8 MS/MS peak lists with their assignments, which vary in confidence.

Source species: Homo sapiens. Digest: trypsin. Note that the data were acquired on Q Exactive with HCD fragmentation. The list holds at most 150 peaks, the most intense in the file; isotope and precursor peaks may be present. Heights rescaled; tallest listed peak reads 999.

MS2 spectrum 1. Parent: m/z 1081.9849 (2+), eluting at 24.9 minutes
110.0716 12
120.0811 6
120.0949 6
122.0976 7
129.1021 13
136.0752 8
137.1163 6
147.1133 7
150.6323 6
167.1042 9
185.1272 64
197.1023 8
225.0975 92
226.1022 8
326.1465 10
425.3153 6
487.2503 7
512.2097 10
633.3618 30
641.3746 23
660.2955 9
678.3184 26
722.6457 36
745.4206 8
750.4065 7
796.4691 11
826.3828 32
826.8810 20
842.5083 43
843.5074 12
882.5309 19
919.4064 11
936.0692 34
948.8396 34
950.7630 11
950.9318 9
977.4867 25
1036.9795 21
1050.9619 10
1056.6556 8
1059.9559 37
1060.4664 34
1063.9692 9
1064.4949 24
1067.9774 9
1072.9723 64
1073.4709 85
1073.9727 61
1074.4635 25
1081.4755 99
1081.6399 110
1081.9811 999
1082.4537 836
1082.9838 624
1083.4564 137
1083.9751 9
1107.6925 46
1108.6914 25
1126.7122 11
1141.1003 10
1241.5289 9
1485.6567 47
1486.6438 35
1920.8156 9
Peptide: SHTGER(+10.01)PFQC(+57.02)SLC(+57.02)SYASR(+10.01)
Chance of being right: 80%
Alternatives: n/a
Matched peaks: imm(H) 110.0716; imm(F) 120.0811; imm(Y) 136.0752; y1 185.1272; a2 197.1023; b2 225.0975; b2 13C 226.1022; b3 326.1465; b5 512.2097; b6 678.3184; y13++ 826.3828; y13++ 13C 826.8810; y15++ 919.4064; p-H2O++ 1072.9723; p-H2O++ 13C 1073.4709; p-H2O++ 13C2 1073.9727; p++ 1081.9811; y10 1241.5289; y12 1485.6567

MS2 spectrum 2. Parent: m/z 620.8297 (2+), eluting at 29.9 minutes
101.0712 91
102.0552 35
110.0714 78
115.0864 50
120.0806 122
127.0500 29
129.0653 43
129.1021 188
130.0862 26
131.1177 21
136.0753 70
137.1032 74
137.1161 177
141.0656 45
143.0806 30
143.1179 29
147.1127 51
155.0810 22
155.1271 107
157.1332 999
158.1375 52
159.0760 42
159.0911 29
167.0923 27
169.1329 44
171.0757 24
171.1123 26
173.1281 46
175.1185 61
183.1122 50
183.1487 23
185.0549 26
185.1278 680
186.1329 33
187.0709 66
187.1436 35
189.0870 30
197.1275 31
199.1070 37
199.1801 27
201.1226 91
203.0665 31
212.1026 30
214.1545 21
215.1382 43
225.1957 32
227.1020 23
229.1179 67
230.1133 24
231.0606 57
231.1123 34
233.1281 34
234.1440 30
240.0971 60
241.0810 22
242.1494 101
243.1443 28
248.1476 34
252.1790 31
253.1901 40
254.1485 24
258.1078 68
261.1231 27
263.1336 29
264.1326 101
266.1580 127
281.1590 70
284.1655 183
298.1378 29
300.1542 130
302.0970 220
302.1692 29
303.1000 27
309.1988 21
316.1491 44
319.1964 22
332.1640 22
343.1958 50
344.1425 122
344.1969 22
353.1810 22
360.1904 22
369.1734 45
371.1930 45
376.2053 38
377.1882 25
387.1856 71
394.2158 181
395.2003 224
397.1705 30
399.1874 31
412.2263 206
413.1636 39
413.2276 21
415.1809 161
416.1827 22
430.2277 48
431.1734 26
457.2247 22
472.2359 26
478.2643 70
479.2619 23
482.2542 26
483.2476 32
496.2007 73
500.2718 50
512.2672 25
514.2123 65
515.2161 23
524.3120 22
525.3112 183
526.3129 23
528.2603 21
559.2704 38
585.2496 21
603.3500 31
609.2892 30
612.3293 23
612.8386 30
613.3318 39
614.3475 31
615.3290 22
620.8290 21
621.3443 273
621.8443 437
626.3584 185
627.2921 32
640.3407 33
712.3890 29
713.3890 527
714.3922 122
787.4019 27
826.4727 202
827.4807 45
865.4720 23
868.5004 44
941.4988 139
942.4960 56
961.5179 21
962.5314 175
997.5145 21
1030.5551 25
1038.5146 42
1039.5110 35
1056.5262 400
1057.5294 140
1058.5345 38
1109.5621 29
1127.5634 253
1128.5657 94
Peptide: LADDLSTLQEK(+8.01)
Chance of being right: 99%
Alternatives: n/a
Chemical formula: C46[13C]6H89N11[15N]2O21; Share of listed intensity explained: 67%; Protein: Nuclear mitotic apparatus protein 1 (NUMA1, Q14980)
Matched peaks: imm(Q) 101.0712; imm(E) 102.0552; y1-H2O 137.1161; y1 155.1271; a2 157.1332; a2 13C 158.1375; internal AD-CO 159.0760; internal ST-H2O 171.0757; internal LS-CO 173.1281; internal LS-H2O 183.1122; b2 185.1278; b2 13C 186.1329; internal AD 187.0709; internal TL-CO 187.1436; internal ST 189.0870; internal TL-H2O 197.1275; internal LS 201.1226; internal DD-CO 203.0665; internal LQ-CO 214.1545; internal TL 215.1382; internal DL 229.1179; internal QE-CO 230.1133; internal DD 231.0606; internal QE-H2O 240.0971; internal LQ 242.1494; internal QE 258.1078; y2-H2O 266.1580; y2 284.1655; internal DLS-H2O 298.1378; b3 300.1542; internal ADD 302.0970; internal LST 302.1692; internal ADD 13C 303.1000; internal DLS 316.1491; internal TLQ 343.1958; internal DDL 344.1425; internal TLQ 13C 344.1969; internal LQE-H2O 353.1810; internal LQE 371.1930; a4 387.1856; y3-H2O 394.2158; y3-NH3 395.2003; b4-H2O 397.1705; y3 412.2263; y3 13C 413.2276; b4 415.1809; b4 13C 416.1827; internal STLQ 430.2277; internal DDLS 431.1734; internal TLQE 472.2359; a5 500.2718; y4 525.3112; y4 13C 526.3129; b5 528.2603; p++ 620.8290; y5 626.3584; y6 713.3890; y6 13C 714.3922; y7 826.4727; y7 13C 827.4807; y8 941.4988; y8 13C 942.4960; y9-H2O 1038.5146; y9-H2O 13C 1039.5110; y9 1056.5262; y9 13C 1057.5294; y9 13C2 1058.5345; y10-H2O 1109.5621; y10 1127.5634; y10 13C 1128.5657

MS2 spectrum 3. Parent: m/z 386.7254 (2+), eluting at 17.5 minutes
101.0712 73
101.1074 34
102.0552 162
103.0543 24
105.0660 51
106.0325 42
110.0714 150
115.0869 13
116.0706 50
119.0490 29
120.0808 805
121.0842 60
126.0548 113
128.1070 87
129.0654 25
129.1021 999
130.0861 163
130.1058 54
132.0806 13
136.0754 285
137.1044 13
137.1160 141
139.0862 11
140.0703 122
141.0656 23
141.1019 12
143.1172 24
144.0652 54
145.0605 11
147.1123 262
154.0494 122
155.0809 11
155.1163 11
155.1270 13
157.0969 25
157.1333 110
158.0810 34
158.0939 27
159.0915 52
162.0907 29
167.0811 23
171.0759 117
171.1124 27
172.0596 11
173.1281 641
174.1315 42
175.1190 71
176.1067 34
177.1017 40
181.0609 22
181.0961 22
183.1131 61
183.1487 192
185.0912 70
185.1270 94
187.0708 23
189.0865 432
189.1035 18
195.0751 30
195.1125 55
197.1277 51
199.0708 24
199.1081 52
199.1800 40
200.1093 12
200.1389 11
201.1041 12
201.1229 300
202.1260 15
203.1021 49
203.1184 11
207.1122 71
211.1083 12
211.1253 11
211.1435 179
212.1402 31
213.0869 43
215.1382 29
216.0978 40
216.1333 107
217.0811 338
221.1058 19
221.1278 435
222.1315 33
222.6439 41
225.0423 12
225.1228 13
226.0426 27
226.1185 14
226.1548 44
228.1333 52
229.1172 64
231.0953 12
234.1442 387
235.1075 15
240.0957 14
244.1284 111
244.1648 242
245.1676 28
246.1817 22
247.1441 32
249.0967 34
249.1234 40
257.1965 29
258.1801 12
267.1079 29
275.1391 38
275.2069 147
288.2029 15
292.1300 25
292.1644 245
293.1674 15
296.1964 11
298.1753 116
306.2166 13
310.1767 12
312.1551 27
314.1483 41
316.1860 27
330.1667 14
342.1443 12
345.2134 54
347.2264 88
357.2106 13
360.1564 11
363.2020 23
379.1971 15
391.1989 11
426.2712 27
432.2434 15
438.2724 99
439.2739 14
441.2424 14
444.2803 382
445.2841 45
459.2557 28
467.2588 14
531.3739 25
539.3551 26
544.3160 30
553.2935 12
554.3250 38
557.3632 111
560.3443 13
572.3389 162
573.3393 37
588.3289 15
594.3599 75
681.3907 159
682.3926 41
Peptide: unassigned

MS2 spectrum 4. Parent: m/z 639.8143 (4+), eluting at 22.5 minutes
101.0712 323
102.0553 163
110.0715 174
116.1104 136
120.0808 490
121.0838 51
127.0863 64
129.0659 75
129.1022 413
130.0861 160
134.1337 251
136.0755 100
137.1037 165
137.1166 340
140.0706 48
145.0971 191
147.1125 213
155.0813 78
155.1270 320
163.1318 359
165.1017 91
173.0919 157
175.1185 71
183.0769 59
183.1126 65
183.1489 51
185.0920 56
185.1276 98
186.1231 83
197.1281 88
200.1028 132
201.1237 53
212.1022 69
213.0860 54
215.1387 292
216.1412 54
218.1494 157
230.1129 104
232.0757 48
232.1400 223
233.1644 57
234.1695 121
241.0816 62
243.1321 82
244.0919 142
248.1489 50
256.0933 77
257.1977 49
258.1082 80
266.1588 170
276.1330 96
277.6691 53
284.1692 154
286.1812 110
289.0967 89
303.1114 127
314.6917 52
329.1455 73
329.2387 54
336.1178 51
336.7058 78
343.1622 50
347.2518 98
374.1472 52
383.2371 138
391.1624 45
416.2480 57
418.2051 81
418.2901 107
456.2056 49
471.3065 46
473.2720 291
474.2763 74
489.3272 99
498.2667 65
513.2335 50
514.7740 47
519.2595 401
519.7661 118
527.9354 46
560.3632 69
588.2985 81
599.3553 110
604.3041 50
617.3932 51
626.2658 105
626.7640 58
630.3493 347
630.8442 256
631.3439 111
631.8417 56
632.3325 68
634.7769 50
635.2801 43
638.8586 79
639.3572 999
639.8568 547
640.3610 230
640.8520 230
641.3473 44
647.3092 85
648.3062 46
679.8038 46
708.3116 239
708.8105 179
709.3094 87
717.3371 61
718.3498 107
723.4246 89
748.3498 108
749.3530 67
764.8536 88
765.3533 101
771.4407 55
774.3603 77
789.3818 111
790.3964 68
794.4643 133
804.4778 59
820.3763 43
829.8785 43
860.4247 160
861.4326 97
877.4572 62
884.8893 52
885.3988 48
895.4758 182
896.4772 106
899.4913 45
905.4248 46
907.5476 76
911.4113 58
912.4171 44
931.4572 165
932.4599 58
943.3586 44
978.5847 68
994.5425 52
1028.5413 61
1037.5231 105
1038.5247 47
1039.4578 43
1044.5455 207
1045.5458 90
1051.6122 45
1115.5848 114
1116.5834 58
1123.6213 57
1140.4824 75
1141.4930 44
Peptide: KKDQVTAQEIFQDNH(+57.02)EDGPTAK
Chance of being right: 35%
Alternatives: KKDQVTAQEIFQDNHE(+57.02)DGPTAK - 30%; KKDQVTAQEIFQD(+57.02)NHEDGPTAK - 5%
Too few site-determining ions to place the modification firmly.
Matched peaks (top candidate): imm(Q) 101.0712; imm(E) 102.0553; imm(H) 110.0715; imm(F) 120.0808; imm(F) 13C 121.0838; b2++ 129.1022; y1-NH3 130.0861; y1 147.1125; y2-NH3 201.1237; y2 218.1494; b2 257.1977; internal AQE 329.1455; internal DQV 343.1622; internal FQD 391.1624; y4 416.2480; y8++ 456.2056; y5 473.2720; y5 13C 474.2763; y9++ 513.2335; b9++ 514.7740; y6 588.2985; b5 599.3553; y11-NH3++ 626.2658; y11-NH3++ 13C 626.7640; y11++ 634.7769; y11++ 13C 635.2801; y12++ 708.3116; y12++ 13C 708.8105; y12++ 13C2 709.3094; y7 717.3371; y13++ 764.8536; y13++ 13C 765.3533; b7 771.4407; y14-H2O++ 820.3763; y15-NH3++ 884.8893; y15-NH3++ 13C 885.3988; b8 899.4913; y8 911.4113; y8 13C 912.4171; b9 1028.5413; b10-H2O 1123.6213; y10 1140.4824; y10 13C 1141.4930

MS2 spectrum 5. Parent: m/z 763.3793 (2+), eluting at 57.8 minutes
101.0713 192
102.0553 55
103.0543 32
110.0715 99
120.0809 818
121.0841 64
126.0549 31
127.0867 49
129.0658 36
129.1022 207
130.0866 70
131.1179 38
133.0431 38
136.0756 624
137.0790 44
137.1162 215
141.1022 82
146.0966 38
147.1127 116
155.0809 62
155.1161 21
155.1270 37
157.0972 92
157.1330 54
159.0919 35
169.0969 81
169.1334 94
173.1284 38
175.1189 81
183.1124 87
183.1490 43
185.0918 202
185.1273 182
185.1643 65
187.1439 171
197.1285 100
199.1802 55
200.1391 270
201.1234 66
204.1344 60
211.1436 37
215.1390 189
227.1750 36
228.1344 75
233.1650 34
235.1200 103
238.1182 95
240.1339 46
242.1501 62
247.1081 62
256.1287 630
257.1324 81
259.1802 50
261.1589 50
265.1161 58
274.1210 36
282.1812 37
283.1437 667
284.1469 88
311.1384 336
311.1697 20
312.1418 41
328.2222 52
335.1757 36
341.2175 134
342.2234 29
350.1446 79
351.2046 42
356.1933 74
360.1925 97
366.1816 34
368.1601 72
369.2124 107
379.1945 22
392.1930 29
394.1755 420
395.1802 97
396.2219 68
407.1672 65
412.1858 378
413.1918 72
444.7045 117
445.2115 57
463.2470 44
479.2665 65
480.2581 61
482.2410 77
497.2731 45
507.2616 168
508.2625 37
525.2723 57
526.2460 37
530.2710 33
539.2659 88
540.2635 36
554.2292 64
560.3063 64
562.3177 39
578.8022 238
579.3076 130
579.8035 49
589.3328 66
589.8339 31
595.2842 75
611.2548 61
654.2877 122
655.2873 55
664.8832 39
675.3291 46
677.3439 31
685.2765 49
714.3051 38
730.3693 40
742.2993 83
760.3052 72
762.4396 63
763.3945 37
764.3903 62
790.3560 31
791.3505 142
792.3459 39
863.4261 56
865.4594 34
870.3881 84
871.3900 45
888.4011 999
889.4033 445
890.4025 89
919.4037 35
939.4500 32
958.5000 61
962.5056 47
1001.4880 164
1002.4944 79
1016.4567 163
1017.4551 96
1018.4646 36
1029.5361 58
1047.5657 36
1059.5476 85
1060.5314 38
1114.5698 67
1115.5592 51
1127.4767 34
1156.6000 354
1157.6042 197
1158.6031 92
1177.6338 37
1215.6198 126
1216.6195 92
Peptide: FYTLIPHD(+57.02)FGMK
Chance of being right: 45%
Alternatives: FYTLIPHDFGM(+57.02)K - 25%
Too few site-determining ions to place the modification firmly.
Matched peaks (top candidate): imm(H) 110.0715; imm(F) 120.0809; imm(F) 13C 121.0841; y1-H2O 129.1022; y1-NH3 130.0866; imm(Y) 136.0756; imm(Y) 13C 137.0790; y1 147.1127; internal IP-CO 183.1490; internal TL-CO 187.1439; internal TL-H2O 197.1285; internal LI-CO 199.1802; internal IP 211.1436; internal TL 215.1390; internal LI 227.1750; internal PH 235.1200; internal YT-H2O 247.1081; internal YT 265.1161; a2 283.1437; a2 13C 284.1469; b2 311.1384; b2 13C 312.1418; internal TLI 328.2222; y3 335.1757; b3-H2O 394.1755; b3-H2O 13C 395.1802; internal PHD(+57.02) 407.1672; b3 412.1858; b3 13C 413.1918; y7++ 444.7045; y4 482.2410; a4 497.2731; b4-H2O 507.2616; b4-H2O 13C 508.2625; b4 525.2723; internal PHD(+57.02)FG 611.2548; y5 654.2877; y5 13C 655.2873; internal PHD(+57.02)FGM 742.2993; y6 791.3505; y7-H2O 870.3881; y7-H2O 13C 871.3900; y7 888.4011; y7 13C 889.4033; y7 13C2 890.4025; y8 1001.4880; y8 13C 1002.4944; y9 1114.5698; y10 1215.6198; y10 13C 1216.6195

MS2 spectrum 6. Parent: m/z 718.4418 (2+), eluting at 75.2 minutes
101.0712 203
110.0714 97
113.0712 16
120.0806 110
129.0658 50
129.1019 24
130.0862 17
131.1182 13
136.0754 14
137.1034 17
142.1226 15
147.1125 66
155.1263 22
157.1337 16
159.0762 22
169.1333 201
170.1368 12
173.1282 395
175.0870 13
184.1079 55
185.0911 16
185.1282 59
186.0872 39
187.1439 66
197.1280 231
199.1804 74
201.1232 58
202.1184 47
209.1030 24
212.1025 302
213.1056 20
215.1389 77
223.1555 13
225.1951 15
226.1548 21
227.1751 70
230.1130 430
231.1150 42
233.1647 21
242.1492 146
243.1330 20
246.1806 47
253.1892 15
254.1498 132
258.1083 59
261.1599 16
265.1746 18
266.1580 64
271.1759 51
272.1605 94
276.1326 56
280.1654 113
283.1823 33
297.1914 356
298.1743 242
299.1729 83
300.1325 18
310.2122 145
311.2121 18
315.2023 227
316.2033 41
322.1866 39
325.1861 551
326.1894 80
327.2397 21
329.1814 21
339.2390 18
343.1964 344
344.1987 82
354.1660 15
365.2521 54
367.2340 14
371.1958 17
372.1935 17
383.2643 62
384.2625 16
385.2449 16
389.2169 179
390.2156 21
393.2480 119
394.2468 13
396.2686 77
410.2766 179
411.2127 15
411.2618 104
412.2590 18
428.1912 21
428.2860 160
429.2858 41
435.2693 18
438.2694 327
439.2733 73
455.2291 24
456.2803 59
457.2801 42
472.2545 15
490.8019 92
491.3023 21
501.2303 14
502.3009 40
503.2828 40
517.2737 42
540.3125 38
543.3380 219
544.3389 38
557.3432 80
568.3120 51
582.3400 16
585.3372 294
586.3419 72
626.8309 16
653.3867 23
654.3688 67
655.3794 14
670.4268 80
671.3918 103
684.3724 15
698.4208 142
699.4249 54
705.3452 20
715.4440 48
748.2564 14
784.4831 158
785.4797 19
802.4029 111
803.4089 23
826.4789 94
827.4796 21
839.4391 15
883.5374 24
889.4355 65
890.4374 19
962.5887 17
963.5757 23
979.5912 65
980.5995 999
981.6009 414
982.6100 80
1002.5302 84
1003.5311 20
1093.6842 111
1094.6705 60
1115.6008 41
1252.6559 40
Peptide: AGTLLPVIQFLQK(+8.01)
Chance of being right: 99%
Alternatives: n/a
Chemical formula: C62[13C]6H114N14[15N]2O17; Share of listed intensity explained: 66%; Protein: Periodic tryptophan protein 2 homolog (PWP2, Q15269)
Matched peaks: a2 101.0712; imm(F) 120.0806; b2 129.0658; y1 155.1263; internal GT 159.0762; internal PV-CO 169.1333; internal PV-CO 13C 170.1368; internal TL-CO 187.1439; internal PV 197.1280; internal LL-CO 199.1804; a3 202.1184; b3-H2O 212.1025; b3-H2O 13C 213.1056; internal TL 215.1389; internal LL 227.1751; b3 230.1130; b3 13C 231.1150; internal FL-CO 233.1647; internal IQ 242.1492; internal GTL-H2O 254.1498; internal FL 261.1599; y2-H2O 265.1746; y2-NH3 266.1580; internal GTL 272.1605; internal QF 276.1326; y2 283.1823; internal LPV 310.2122; internal LPV 13C 311.2121; a4 315.2023; a4 13C 316.2033; b4-H2O 325.1861; b4-H2O 13C 326.1894; b4 343.1964; b4 13C 344.1987; internal GTLL 385.2449; internal IQF 389.2169; y3 396.2686; a5 428.2860; a5 13C 429.2858; b5-H2O 438.2694; b5-H2O 13C 439.2733; b5 456.2803; y8++ 490.8019; y8++ 13C 491.3023; internal IQFL 502.3009; internal QFLQ 517.2737; y4 543.3380; y4 13C 544.3389; internal PVIQF 585.3372; internal PVIQF 13C 586.3419; y5-NH3 654.3688; y5 671.3918; internal PVIQFL 698.4208; internal PVIQFL 13C 699.4249; y6 784.4831; y6 13C 785.4797; y7 883.5374; y8-NH3 963.5757; y8 980.5995; y8 13C 981.6009; y8 13C2 982.6100; y9 1093.6842

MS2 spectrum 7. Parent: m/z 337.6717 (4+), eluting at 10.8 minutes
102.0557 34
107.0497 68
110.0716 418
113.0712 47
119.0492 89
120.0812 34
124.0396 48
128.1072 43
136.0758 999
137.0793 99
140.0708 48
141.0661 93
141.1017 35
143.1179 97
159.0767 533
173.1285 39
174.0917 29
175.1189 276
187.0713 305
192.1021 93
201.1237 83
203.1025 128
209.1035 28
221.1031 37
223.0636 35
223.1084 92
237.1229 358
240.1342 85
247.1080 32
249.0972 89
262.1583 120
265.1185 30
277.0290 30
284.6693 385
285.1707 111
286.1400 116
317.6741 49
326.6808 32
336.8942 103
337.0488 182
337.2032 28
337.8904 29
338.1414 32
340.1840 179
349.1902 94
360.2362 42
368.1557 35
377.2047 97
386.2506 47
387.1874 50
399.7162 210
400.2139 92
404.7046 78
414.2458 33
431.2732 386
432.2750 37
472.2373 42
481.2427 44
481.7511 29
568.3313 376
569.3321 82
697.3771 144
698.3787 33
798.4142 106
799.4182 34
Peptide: DAVTYTEHAK(+57.02)R
Chance of being right: 90%
Alternatives: n/a
Chemical formula: C57H90N18O20; Share of listed intensity explained: 74%; Protein: Histone H4 (H4C1, P62805)
Matched peaks: imm(E) 102.0557; imm(H) 110.0716; imm(Y) 136.0758; imm(Y) 13C 137.0793; a2 159.0767; internal VT-CO 173.1285; y1 175.1189; b2 187.0713; internal VT 201.1237; internal HA 209.1035; internal TY-CO 237.1229; internal TY-H2O 247.1080; internal TY 265.1185; y4++ 284.6693; y4++ 13C 285.1707; b3 286.1400; y5-H2O++ 340.1840; y5++ 349.1902; y2 360.2362; internal TEH 368.1557; b4 387.1874; y6++ 399.7162; y6++ 13C 400.2139; y3-NH3 414.2458; y3 431.2732; y3 13C 432.2750; y7-H2O++ 472.2373; y7++ 481.2427; y4 568.3313; y4 13C 569.3321; y5 697.3771; y5 13C 698.3787; y6 798.4142; y6 13C 799.4182

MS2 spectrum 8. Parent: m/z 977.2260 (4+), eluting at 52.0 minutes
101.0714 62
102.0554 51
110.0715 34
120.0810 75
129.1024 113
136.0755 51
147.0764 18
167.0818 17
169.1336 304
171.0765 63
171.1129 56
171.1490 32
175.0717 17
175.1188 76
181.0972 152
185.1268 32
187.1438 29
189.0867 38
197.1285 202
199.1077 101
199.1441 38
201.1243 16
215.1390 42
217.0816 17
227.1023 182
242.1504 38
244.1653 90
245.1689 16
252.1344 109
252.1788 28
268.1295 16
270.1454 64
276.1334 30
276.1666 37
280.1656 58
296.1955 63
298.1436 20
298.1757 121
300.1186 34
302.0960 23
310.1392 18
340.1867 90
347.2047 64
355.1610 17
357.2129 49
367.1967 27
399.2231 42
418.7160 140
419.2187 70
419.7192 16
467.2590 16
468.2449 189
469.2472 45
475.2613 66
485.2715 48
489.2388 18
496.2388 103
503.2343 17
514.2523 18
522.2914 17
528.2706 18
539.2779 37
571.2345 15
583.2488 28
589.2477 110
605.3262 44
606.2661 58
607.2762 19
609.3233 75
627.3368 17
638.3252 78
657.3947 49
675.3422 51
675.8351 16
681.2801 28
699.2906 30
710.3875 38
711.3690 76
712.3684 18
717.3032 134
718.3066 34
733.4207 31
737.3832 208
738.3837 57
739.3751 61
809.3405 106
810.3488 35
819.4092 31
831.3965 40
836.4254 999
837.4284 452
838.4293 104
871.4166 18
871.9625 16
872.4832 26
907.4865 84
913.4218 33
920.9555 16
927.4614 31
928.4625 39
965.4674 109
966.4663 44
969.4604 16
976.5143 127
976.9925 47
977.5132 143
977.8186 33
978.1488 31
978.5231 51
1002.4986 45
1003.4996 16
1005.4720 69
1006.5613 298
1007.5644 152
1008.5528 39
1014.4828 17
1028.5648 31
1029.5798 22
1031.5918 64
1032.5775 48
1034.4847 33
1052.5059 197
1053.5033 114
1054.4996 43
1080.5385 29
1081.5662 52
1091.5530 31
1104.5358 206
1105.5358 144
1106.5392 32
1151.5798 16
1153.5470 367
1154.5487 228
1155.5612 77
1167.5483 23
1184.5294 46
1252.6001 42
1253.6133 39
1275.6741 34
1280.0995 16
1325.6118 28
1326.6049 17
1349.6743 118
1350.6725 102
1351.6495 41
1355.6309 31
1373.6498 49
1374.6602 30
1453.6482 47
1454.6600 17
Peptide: SSVKT(+79.97)PEPVVPTAPELQPSTSTDQPVTSEPTYQATR
Chance of being right: 35%
Alternatives: S(+79.97)SVKTPEPVVPTAPELQPSTSTDQPVTSEPTYQATR - 25%; SS(+79.97)VKTPEPVVPTAPELQPSTSTDQPVTSEPTYQATR - 25%
Too few site-determining ions to place the modification firmly.
Protein: Mediator of DNA damage checkpoint protein 1 (MDC1, Q14676)
Matched peaks (top candidate): imm(Q) 101.0714; imm(E) 102.0554; imm(Y) 136.0755; a2 147.0764; internal PV-CO 169.1336; internal ST-H2O 171.0765; internal PT-CO 171.1129; internal VV-CO 171.1490; b2 175.0717; y1 175.1188; internal PT-H2O 181.0972; internal ST 189.0867; internal PV 197.1285; internal PT 199.1077; internal VV 199.1441; internal VT 201.1243; internal TD 217.0816; internal PE 227.1023; internal LQ 242.1504; internal PTA-H2O 252.1344; internal PTA 270.1454; y2 276.1666; internal VPT-H2O 280.1656; internal PVV 296.1955; internal VPT 298.1757; internal PEL 340.1867; y3 347.2047; internal PTAP 367.1967; y7++ 418.7160; y7++ 13C 419.2187; y7++ 13C2 419.7192; internal PELQ 468.2449; internal PELQ 13C 469.2472; y4 475.2613; b5-H3PO4 485.2715; internal PTAPE 496.2388; b9++ 503.2343; internal PVTSE 514.2523; internal PEPVV 522.2914; b5 583.2488; internal PSTSTD 589.2477; internal PTAPEL 609.3233; y5 638.3252; y12++ 675.3422; b7-H3PO4 711.3690; b7-H3PO4 13C 712.3684; y6 739.3751; b7 809.3405; b7 13C 810.3488; y7-NH3 819.4092; y7 836.4254; y7 13C 837.4284; y7 13C2 838.4293; b17-H3PO4++ 871.9625; b9-H3PO4 907.4865; b17++ 920.9555; y8 965.4674; y8 13C 966.4663; b9 1005.4720; b10-H3PO4 1006.5613; b10-H3PO4 13C 1007.5644; y9-H2O 1034.4847; y9 1052.5059; y9 13C 1053.5033; y9 13C2 1054.4996; b10 1104.5358; b10 13C 1105.5358; b10 13C2 1106.5392; y10 1153.5470; y10 13C 1154.5487; y10 13C2 1155.5612; y11 1252.6001; y11 13C 1253.6133; b13-H3PO4 1275.6741; y12 1349.6743; y12 13C 1350.6725; b13 1373.6498; b13 13C 1374.6602